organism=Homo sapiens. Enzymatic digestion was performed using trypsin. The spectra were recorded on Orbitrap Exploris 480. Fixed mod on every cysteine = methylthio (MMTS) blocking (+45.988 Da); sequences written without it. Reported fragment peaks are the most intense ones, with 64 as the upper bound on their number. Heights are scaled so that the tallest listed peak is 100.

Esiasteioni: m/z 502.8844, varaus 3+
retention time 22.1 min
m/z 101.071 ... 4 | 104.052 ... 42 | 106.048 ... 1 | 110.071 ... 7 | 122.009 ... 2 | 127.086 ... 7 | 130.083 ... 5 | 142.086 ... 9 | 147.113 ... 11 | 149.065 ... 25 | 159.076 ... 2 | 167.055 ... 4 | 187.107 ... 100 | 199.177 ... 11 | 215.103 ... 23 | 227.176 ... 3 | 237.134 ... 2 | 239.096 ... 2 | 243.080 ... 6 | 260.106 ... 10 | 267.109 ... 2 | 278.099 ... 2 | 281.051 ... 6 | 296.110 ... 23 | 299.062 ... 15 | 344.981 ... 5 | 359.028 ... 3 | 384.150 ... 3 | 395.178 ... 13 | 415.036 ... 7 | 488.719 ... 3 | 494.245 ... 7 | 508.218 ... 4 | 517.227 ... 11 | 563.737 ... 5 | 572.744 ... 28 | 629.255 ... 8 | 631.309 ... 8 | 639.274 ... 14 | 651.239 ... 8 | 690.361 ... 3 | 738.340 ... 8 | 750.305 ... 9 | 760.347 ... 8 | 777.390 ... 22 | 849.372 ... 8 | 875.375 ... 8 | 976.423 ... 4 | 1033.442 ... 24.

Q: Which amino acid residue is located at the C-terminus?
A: It is lysine (K).

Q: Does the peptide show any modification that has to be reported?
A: No, none.

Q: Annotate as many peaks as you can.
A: imm(Q) = 101.071 | imm(M) = 104.052 | imm(H) = 110.071 | y1 = 147.113 | int. GT = 159.076 | a2 = 187.107 | b2 = 215.103 | int. HV = 237.134 | int. MQ = 260.106 | int. EH = 267.109 | y2-H2O = 278.099 | y2 = 296.110 | y3 = 395.178 | y8++ = 488.719 | y4 = 494.245 | y9-H2O++ = 508.218 | y9++ = 517.227 | y10-NH3++ = 572.744 | y5 = 631.309 | y6 = 760.347 | y7 = 875.375 | y8 = 976.423 | y9 = 1033.442

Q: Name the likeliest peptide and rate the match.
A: DVMQGTDEHVVCK
Estimated confidence: 99%

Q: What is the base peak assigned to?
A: The peak at m/z 187.107 is assigned to a2, which represents the first 2 residues (DV), charge 1+, minus CO.

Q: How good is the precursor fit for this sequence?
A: Calculated m/z 502.8844 implies an error of +0.1 ppm.

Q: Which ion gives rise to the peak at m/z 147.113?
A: m/z 147.113, ion y1, the last residue (K), charge 1+.